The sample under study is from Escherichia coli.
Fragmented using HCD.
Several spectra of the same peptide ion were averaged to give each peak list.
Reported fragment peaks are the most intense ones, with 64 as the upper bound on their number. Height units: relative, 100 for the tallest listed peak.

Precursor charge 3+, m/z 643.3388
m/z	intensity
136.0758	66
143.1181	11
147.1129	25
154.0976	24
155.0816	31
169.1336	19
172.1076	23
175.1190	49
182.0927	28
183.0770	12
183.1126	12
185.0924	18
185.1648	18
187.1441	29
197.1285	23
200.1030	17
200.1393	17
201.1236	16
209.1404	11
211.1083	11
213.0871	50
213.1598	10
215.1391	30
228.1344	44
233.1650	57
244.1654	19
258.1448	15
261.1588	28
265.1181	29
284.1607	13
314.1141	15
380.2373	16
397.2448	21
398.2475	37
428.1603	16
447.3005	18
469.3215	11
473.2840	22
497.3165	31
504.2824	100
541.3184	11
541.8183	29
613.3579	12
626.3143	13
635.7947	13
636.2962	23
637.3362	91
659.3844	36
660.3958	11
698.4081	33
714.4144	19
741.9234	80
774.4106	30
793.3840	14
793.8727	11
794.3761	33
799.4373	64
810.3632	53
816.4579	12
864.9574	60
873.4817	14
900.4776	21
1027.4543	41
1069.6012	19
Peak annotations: 175.1190 y1; 473.2840 y4; 659.3844 y6; 774.4106 y7; 873.4817 y8; 1069.6012 y10; 613.3579 y11²⁺; 698.4081 y13²⁺; 741.9234 y14²⁺; 799.4373 y15²⁺; 864.9574 y16²⁺; 900.4776 y17²⁺; 200.1030 b2; 182.0927 b2-H2O; 183.0770 b2-NH3; 314.1141 b3-NH3; 428.1603 b4-H2O; 626.3143 b12-H2O²⁺; 172.1076 a2; 637.3362 p-H2O³⁺; 258.1448 SGL internal; 660.3958 y6+i
Proposed peptides:
1) QAMDSGLRPVVDSVNAIR	99%
Modifications: none | Monoisotopic mass: 1926.9945 Da | Share of listed intensity explained: 38% | Cleavages seen: 12 of 17 | Source protein: Uncharacterized protein YiaF (yiaF, P0ADK0) | Protein's organism: Escherichia coli | Residues the ladder does not order: G6-L7, P9-V10, S13-V14, N15-I17